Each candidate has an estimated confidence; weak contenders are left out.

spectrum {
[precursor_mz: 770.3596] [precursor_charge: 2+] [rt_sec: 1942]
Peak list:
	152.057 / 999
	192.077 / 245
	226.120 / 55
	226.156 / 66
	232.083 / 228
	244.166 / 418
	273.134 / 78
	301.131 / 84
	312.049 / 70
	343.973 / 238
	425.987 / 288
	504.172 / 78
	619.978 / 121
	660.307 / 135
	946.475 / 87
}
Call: HYGHANSLPQQC(cam)K 60%; alternatively something else 40%
Measured neutral mass: 1538.705 Da
Peak identities: y5 = 660.307, b2 = 301.131, a2 = 273.134

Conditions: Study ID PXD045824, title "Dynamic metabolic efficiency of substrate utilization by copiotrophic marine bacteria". The study covers Alteromonas macleodii and Ruegeria pomeroyi DSS-3. The enzyme used for digestion was trypsin. The measurements were made on Orbitrap Fusion.